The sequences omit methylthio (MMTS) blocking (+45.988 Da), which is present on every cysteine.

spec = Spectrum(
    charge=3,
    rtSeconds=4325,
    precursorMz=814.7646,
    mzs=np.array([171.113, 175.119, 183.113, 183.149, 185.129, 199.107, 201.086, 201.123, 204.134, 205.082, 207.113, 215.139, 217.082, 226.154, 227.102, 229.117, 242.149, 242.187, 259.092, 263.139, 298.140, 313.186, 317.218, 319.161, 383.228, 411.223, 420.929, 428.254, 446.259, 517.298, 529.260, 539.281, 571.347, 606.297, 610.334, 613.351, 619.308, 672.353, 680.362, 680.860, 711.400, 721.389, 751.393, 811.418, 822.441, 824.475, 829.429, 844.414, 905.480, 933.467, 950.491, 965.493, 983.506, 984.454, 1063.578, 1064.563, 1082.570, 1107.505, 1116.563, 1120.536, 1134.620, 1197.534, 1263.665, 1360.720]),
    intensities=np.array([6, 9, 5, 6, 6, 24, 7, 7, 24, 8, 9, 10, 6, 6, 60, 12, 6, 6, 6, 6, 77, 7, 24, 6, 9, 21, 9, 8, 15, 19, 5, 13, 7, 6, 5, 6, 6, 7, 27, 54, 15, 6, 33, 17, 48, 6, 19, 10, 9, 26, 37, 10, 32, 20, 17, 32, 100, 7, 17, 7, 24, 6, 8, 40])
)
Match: EELKLTDPGVPEALQAAYAELGK
Conf.: almost certain, 99%
Modifications: none; Molecular formula: C109H176N26O37; Theoretical neutral mass: 2441.2690 Da; Mass error: +1.2 ppm; Matched intensity: 80%; Bonds covered: 16 of 22; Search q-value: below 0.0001; Protein: Uncharacterized protein LOC103521004 (LOC103521004, A0A1S3DLK3); Protein positions: 29-51; Organism: Diaphorina citri; Order not shown by the fragments: L3-L5, T6-D7, P8-G9, G22-K23
What each peak is: {"171.113": "internal-LG", "185.129": "internal-AL", "199.107": "internal-PE-CO", "201.086": "internal-EA", "204.134": "y(2)", "215.139": "internal-LT", "217.082": "internal-TD", "227.102": "internal-PE", "242.149": "internal-LQ", "242.187": "internal-LK", "259.092": "b(2)", "298.140": "internal-PEA", "313.186": "internal-ALQ", "317.218": "y(3)", "411.223": "internal-PEAL", "428.254": "y(4)-H2O", "446.259": "y(4)", "517.298": "y(5)", "539.281": "internal-PEALQ", "613.351": "b(5)", "672.353": "y(13)-NH3(2+)", "680.362": "y(6)", "680.860": "y(13)(2+)", "721.389": "y(14)-H2O(2+)", "751.393": "y(7)", "811.418": "b(7)-H2O", "822.441": "y(8)", "829.429": "b(7)", "933.467": "y(9)-NH3", "950.491": "y(9)", "965.493": "b(9)-H2O", "983.506": "b(9)", "1063.578": "y(10)", "1064.563": "b(10)-H2O", "1082.570": "b(10)", "1134.620": "y(11)", "1263.665": "y(12)", "1360.720": "y(13)"}

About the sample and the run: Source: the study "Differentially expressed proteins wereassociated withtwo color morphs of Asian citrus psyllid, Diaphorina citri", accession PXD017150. The sample was obtained from Diaphorina citri. Whole psyllids cryoground, TCA/acetone precipitation, urea/TEAB resuspension, DTT reduction, MMTS alkylation, trypsin digestion, MCX SPE cleanup; LC-MS/MS on a Q Exactive. Digested with trypsin. MS instrument: Q Exactive.